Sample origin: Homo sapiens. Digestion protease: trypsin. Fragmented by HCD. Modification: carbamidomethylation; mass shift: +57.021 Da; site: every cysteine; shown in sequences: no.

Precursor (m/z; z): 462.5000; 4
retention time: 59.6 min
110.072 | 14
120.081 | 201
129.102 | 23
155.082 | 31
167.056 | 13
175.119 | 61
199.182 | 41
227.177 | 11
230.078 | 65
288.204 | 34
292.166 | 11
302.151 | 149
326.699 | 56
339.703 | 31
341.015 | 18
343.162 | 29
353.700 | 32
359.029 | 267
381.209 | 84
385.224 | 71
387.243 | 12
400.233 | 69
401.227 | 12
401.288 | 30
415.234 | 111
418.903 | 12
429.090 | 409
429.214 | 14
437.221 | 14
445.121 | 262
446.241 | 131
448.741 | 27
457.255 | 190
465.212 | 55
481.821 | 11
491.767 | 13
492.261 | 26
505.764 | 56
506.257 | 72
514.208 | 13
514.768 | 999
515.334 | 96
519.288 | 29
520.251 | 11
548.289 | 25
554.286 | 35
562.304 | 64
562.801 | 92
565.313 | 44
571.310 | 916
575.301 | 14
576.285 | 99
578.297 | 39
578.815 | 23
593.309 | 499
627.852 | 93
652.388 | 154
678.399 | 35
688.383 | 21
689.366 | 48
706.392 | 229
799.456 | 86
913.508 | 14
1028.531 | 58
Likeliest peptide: KYPGFLLN[Deamidated]NFHNLLR 0.90
Modifications: deamidation on N8 | Calculated monoisotopic mass: 1845.9890 Da | Error: -9.8 ppm | Matched intensity: 78% | Backbone bonds with an ion: 12 of 14 | Protein match: Short transient receptor potential channel 4-associated protein (TRPC4AP, Q8TEL6) | Location: 720-734 | Protein's organism: Homo sapiens | Stretches of unproven order: K1-Y2, P3-G4
Peak identities: y1 (175.119) | y2 (288.204) | y3 (401.288) | y4 (515.334) | y5 (652.388) | y5^2+ (326.699) | y6 (799.456) | y6^2+ (400.233) | y7 (913.508) | y7^2+ (457.255) | y8 (1028.531) | y8^2+ (514.768) | y9^2+ (571.310) | y9^3+ (381.209) | y10^2+ (627.852) | y10^3+ (418.903) | y13^3+ (519.288) | b2 (292.166) | b4 (446.241) | b5 (593.309) | b6 (706.392) | b6^2+ (353.700) | y7-NH3^2+ (448.741) | y8-NH3^2+ (506.257) | y9-NH3^2+ (562.801) | b4-NH3 (429.214) | b5-H2O (575.301) | b5-NH3 (576.285) | b6-H2O (688.383) | b6-NH3 (689.366) | a5 (565.313) | a6 (678.399) | int. PG (155.082) | int. LL-CO (199.182) | int. LL (227.177) | int. N[Deamidated]N (230.078) | int. PGF (302.151) | int. LN[Deamidated]N (343.162) | int. PGFL (415.234) | int. YPGF (465.212) | int. N[Deamidated]NFH (514.208) | imm H (110.072) | imm F (120.081)